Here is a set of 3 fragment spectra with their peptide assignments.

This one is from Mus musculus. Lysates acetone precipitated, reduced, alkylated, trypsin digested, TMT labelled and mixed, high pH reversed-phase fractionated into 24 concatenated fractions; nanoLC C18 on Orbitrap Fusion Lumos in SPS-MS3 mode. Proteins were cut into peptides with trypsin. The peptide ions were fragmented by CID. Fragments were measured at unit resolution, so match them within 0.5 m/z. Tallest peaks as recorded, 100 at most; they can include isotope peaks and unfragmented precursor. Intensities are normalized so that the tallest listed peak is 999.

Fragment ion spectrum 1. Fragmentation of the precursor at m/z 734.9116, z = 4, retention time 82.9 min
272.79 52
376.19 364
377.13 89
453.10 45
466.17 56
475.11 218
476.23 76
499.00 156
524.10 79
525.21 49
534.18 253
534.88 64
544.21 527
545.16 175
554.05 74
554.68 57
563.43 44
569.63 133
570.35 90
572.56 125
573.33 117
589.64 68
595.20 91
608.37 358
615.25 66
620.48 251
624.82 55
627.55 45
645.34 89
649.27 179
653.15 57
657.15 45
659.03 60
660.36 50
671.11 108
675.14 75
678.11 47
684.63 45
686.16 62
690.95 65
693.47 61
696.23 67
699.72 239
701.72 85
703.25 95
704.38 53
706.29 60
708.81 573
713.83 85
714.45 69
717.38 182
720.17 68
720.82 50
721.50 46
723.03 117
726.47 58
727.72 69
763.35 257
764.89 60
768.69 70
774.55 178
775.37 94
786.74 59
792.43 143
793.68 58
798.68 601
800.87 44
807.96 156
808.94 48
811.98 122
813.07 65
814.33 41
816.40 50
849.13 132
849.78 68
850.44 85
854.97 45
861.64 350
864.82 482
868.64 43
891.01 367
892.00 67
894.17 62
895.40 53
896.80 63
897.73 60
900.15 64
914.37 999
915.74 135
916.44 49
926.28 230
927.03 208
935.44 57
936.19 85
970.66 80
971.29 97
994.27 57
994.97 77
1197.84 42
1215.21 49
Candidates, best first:
1. [TMT6plex]-LADPSAFAAAAPAAAATTAAPAAAAAPAK[TMT6plex] (prob. 99%)
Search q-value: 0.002; Protein match: Large ribosomal subunit protein uL10 (Rplp0, P14869); Species: Mus musculus; Observed mass: 2935.617 Da; Cleavage: one end was not made by the enzyme; Order not fixed by the main ion series: L1-A11, P12-A15, T18-A20, P21-A25, P27-A28
Ions assigned:
y1: 376.19
y3: 544.21
y4: 615.25
y9++: 499.00
y12++: 620.48
y13++: 671.11
y18++: 861.64
b15++: 763.35
b20++: 971.29
b18-H2O++: 891.01
b4-H2O or b11++: 608.37
y1 isotope: 377.13
y3 isotope: 545.16

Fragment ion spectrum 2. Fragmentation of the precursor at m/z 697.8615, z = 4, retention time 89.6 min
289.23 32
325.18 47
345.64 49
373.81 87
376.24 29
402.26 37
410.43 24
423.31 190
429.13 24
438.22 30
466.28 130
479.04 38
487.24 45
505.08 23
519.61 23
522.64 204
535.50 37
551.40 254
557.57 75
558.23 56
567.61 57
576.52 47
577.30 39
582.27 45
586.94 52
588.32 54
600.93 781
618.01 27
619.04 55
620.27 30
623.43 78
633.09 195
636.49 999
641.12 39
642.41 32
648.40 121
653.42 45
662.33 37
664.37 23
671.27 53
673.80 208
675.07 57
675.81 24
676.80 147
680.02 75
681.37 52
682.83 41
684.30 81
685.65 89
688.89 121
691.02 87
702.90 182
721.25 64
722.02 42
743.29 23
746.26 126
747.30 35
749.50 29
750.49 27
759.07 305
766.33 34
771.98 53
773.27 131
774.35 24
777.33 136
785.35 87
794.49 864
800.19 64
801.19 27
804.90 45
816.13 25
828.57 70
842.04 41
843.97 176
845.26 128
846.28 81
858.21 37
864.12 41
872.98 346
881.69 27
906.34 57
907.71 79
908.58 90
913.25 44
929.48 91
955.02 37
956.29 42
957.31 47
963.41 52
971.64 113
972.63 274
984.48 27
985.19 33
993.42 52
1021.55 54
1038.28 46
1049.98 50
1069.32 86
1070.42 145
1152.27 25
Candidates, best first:
1. [TMT6plex]-FQQLVQQVALGTMAHC[Carbamidomethyl]QNLTDR selected as M+1 (prob. 98%)
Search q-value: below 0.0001; Protein match: Elongation factor Ts, mitochondrial (Tsfm, Q9CZR8); Species: Mus musculus; Observed mass: 2787.417 Da (M+1 peak); Order not fixed by the main ion series: F1-Q2, L4-V5, L10-G11, T12-A14, C16-R22
Ions assigned:
y7: 906.34
y11++: 673.80
y13++: 759.07
y14++: 794.49
y15++: 843.97
y17++: 971.64
y17+++: 648.40
b2: 505.08
b3: 633.09
b5: 845.26
b5++: 423.31
b9++: 636.49
b14++: 872.98
y14-H2O++: 785.35
y6 or b4: 746.26
b5 isotope: 846.28

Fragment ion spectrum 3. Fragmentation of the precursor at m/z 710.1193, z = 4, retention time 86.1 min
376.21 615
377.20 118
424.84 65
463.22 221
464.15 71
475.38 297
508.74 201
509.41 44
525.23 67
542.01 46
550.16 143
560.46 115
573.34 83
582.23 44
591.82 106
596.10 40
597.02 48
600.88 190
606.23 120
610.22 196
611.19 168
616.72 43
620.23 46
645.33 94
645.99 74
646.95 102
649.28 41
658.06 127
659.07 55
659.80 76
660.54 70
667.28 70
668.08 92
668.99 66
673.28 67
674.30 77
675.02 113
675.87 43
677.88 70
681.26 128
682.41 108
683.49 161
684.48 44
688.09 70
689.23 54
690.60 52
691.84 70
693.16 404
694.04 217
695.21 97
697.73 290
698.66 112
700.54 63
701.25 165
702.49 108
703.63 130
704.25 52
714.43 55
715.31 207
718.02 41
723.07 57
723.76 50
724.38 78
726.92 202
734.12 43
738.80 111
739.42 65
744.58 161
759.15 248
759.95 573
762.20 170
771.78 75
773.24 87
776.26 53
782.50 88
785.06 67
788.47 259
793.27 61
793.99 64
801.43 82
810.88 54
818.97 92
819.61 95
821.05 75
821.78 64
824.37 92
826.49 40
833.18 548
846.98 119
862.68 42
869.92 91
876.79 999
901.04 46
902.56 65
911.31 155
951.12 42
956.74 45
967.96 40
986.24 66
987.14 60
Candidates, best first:
1. [TMT6plex]-EQLSVAEITNAC[Carbamidomethyl]FEPANQMVK[TMT6plex] (prob. 90%)
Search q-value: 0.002; Observed mass: 2836.448 Da; Cleavage: one end was not made by the enzyme; Order not fixed by the main ion series: E1-I8, C12-F13, E14-Q18
Ions assigned:
y1: 376.21
y2: 475.38
y3: 606.23
y10++: 726.92
y12++: 819.61
y13++: 869.92
b10++: 658.06
b11++: 693.16
b13++: 846.98
y1 isotope: 377.20